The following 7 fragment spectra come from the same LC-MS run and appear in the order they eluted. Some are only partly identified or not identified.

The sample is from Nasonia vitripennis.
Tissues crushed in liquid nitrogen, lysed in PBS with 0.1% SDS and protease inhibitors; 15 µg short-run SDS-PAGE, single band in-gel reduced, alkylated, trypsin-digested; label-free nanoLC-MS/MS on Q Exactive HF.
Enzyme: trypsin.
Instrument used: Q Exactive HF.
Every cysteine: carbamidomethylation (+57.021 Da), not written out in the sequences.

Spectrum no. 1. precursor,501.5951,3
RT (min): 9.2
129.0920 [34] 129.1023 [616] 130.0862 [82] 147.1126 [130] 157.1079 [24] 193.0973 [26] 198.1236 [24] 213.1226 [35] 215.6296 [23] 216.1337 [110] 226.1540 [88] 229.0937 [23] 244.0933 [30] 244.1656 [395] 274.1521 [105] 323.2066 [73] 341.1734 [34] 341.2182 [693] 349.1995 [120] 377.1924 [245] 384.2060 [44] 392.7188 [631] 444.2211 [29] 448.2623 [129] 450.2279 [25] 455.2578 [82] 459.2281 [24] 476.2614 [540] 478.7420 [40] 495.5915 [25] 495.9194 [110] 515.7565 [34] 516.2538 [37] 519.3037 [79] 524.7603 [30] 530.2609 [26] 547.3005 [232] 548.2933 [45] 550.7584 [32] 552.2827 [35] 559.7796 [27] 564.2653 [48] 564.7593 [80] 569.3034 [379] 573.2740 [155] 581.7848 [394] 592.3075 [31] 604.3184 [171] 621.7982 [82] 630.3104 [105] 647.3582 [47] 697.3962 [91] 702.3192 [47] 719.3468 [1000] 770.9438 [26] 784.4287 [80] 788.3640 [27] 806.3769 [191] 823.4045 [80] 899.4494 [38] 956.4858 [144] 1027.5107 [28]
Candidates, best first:
#1 RGYVAGDSKNNPPK | 0.99
PTMs: none
Bonds covered: 11 of 13
Order not fixed by the main ion series: R1-Y3
Assignments:
y1-H2O: 129.1023
y1-NH3: 130.0862
y1: 147.1126
int. SK-H2O: 198.1236
int. SK: 216.1337
y2-H2O: 226.1540
int. NN: 229.0937
int. AGD: 244.0933
y2: 244.1656
b5++: 274.1521
y3-H2O: 323.2066
y3: 341.2182
y6++: 349.1995
b3: 377.1924
y7-NH3++: 384.2060
y7++: 392.7188
int. SKNN: 444.2211
a4: 448.2623
y8++: 450.2279
y4: 455.2578
b4-NH3: 459.2281
b4: 476.2614
y9++: 478.7420
p-H2O+++: 495.5915
p-NH3+++: 495.9194
b10-H2O++: 515.7565
b10-NH3++: 516.2538
a5: 519.3037
b10++: 524.7603
b5: 547.3005
y5-NH3: 552.2827
y5: 569.3034
b11-NH3++: 573.2740
b11++: 581.7848
b6: 604.3184
b12-NH3++: 621.7982
b12++: 630.3104
y6: 697.3962
b7-NH3: 702.3192
b7: 719.3468
y7: 784.4287
b8-H2O: 788.3640
b8: 806.3769
y8: 899.4494
y9: 956.4858
y10: 1027.5107

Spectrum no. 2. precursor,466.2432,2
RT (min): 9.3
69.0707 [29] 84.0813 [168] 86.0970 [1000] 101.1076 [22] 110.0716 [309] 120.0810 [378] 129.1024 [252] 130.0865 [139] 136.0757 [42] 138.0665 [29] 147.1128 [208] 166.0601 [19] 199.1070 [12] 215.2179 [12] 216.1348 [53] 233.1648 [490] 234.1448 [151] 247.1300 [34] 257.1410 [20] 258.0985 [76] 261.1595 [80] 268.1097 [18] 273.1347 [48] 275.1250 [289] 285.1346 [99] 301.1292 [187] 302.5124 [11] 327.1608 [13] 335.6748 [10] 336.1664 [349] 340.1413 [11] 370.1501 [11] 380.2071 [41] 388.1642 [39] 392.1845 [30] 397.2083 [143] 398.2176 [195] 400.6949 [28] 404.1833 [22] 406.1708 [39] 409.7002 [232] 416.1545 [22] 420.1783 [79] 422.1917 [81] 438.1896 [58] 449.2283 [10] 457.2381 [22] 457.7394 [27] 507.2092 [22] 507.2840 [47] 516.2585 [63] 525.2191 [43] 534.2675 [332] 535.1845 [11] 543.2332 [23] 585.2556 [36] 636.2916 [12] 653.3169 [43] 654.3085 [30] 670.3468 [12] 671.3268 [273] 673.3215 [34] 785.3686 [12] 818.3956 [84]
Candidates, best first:
#1 IFHHYSK | 0.99
PTMs: none
Bonds covered: 6 of 6
Species: Nasonia vitripennis
Order not fixed by the main ion series: none
Assignments:
K-NH3 immonium: 84.0813
L/I immonium: 86.0970
K immonium: 101.1076
H immonium: 110.0716
F immonium: 120.0810
y1-H2O: 129.1024
y1-NH3: 130.0865
Y immonium: 136.0757
y1: 147.1128
y2-H2O: 216.1348
a2: 233.1648
y2: 234.1448
int. HH-CO: 247.1300
int. FH-CO: 257.1410
b2: 261.1595
int. HY-CO: 273.1347
int. HH: 275.1250
int. FH: 285.1346
int. HY: 301.1292
y5-H2O++: 327.1608
y5++: 336.1664
int. HYS-H2O: 370.1501
b3-H2O: 380.2071
int. HYS: 388.1642
y3: 397.2083
b3: 398.2176
y6-H2O++: 400.6949
y6++: 409.7002
int. FHH: 422.1917
int. HHY: 438.1896
p-H2O++: 457.2381
y4-H2O: 516.2585
int. HHYS: 525.2191
y4: 534.2675
int. FHHY: 585.2556
y5-H2O: 653.3169
y5: 671.3268
b6: 785.3686
y6: 818.3956

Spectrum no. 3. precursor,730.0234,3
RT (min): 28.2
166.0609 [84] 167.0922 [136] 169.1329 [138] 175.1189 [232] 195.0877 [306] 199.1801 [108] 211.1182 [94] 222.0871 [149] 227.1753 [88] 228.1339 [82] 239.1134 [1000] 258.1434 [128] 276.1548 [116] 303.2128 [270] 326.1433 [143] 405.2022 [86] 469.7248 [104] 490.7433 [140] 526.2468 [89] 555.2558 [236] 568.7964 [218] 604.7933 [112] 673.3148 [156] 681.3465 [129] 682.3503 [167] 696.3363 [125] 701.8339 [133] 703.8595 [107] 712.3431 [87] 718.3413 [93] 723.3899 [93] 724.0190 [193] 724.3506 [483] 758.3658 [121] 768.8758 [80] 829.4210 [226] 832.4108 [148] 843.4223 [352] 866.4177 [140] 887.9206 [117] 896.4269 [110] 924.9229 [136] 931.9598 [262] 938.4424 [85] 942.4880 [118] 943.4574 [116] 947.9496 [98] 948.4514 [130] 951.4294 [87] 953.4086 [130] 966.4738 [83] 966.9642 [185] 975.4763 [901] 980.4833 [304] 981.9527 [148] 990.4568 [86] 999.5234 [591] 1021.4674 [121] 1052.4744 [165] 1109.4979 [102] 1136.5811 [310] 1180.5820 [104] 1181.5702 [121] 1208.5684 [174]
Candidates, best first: unknown
Seems to contain ions of: THSAQQEGNVHGLFSYEKR (3+), giving y1 175.1189, b2 239.1134, y2 303.2128, b3 326.1433, y5 682.3503, y6 829.4210, b9 953.4086, y8 999.5234, b10 1052.4744, y9 1136.5811

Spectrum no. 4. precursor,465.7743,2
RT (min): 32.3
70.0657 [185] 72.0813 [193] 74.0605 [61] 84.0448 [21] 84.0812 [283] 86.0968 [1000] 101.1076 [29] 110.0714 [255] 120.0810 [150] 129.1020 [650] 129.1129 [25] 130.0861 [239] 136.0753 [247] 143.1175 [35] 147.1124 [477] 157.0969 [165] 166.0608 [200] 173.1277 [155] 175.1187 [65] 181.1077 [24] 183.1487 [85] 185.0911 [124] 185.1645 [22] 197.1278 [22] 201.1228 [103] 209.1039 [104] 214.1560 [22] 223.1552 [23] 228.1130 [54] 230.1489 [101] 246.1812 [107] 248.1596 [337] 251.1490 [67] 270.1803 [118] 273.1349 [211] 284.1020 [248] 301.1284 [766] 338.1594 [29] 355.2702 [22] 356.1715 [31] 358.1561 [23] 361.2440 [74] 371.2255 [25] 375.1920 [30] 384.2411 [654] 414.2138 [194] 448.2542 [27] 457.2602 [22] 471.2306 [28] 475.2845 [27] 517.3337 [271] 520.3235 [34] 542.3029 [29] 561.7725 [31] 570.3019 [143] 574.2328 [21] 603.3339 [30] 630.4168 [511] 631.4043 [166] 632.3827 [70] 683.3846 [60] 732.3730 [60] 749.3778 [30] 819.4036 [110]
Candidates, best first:
#1 YHLGVITK | 0.99
PTMs: none
Bonds covered: 7 of 7
Species: Nasonia vitripennis
Order not fixed by the main ion series: none
Assignments:
V immonium: 72.0813
T immonium: 74.0605
K-NH3 immonium: 84.0812
L/I immonium: 86.0968
K immonium: 101.1076
H immonium: 110.0714
y1-H2O: 129.1020
y1-NH3: 130.0861
Y immonium: 136.0753
y1: 147.1124
int. GV: 157.0969
int. HL-CO: 223.1552
y2-H2O: 230.1489
y2: 248.1596
int. HL: 251.1490
int. LGV: 270.1803
a2: 273.1349
b2: 301.1284
y3: 361.2440
int. GVIT: 371.2255
y7++: 384.2411
b3: 414.2138
p-NH3++: 457.2602
b4: 471.2306
y5: 517.3337
a5: 542.3029
b5: 570.3019
y6: 630.4168
b6: 683.3846

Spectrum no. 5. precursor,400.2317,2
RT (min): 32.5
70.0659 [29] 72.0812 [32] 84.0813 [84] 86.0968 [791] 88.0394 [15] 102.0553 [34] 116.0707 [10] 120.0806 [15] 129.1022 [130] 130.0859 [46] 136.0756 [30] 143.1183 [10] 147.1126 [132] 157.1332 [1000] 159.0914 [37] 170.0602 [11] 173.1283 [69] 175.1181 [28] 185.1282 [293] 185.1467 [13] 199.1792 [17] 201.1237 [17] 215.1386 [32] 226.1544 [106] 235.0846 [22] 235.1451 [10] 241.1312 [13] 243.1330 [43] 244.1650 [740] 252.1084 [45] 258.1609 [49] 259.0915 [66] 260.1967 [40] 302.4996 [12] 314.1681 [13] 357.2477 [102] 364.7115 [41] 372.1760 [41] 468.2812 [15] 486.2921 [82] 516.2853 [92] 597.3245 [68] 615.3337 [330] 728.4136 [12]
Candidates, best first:
#1 ALEELPK | 0.99
PTMs: none
Bonds covered: 6 of 6
Species: Nasonia vitripennis
Order not fixed by the main ion series: none
Assignments:
P immonium: 70.0659
K-NH3 immonium: 84.0813
L/I immonium: 86.0968
E immonium: 102.0553
y1-H2O: 129.1022
y1-NH3: 130.0859
y1: 147.1126
a2: 157.1332
b2: 185.1282
int. LE-CO: 215.1386
y2-H2O: 226.1544
int. LE: 243.1330
y2: 244.1650
int. EE: 259.0915
b3: 314.1681
y3: 357.2477
y6++: 364.7115
int. LEE: 372.1760
y4-H2O: 468.2812
y4: 486.2921
y5-H2O: 597.3245
y5: 615.3337
y6: 728.4136

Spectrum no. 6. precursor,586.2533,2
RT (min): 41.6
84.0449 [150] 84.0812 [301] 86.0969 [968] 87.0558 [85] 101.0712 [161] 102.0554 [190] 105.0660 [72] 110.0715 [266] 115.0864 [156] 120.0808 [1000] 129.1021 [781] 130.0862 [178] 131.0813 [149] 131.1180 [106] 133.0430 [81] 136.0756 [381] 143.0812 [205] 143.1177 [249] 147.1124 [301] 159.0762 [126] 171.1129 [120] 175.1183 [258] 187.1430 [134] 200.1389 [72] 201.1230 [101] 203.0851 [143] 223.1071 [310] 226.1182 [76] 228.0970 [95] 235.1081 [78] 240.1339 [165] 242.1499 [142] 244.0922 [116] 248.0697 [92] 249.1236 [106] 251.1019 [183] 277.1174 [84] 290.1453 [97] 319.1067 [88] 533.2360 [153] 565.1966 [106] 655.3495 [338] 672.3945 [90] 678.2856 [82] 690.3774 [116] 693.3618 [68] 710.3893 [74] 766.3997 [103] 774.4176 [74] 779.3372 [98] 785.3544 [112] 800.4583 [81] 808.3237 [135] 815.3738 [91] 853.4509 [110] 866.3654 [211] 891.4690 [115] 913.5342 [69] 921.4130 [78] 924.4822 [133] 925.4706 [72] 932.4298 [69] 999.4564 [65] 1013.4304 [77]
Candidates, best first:
#1 SAFSTLCDDR | 0.90
PTMs: only the fixed ones
Bonds covered: 7 of 9
Order not fixed by the main ion series: S1-A2, C7-D8
Assignments:
L/I immonium: 86.0969
F immonium: 120.0808
a2: 131.0813
C(cam) immonium: 133.0430
b2: 159.0762
y1: 175.1183
y2: 290.1453
y4: 565.1966
y5: 678.2856
y6: 779.3372
y7: 866.3654
y8: 1013.4304

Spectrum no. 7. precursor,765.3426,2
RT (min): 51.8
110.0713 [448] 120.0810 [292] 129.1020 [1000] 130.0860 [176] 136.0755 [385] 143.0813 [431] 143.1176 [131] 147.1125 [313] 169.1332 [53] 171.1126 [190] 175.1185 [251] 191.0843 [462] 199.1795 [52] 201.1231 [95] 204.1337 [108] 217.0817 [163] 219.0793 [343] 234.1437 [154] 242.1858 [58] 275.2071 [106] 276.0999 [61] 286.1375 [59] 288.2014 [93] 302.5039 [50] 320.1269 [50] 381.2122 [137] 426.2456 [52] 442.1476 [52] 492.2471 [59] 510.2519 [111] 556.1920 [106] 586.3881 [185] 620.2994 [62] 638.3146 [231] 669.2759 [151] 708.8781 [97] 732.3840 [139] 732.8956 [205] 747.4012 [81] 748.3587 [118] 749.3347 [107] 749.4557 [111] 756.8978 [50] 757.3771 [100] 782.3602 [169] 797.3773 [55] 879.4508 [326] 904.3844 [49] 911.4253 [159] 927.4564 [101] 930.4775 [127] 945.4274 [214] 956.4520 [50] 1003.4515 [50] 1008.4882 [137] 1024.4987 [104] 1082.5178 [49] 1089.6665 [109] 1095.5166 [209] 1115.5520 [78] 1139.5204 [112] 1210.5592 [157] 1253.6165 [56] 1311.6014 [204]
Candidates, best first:
#1 SMTDSELQQEFSK | 0.99
PTMs: none
Bonds covered: 10 of 12
Species: Nasonia vitripennis
Order not fixed by the main ion series: S1-M2, L7-Q8
Assignments:
F immonium: 120.0810
y1-H2O: 129.1020
y1-NH3: 130.0860
y1: 147.1125
a2: 191.0843
b2: 219.0793
y2: 234.1437
b3: 320.1269
y3: 381.2122
y4-H2O: 492.2471
y4: 510.2519
y5-H2O: 620.2994
y5: 638.3146
y6-H2O: 748.3587
y6-NH3: 749.3347
y7: 879.4508
y8: 1008.4882
y9: 1095.5166
y10: 1210.5592
y11: 1311.6014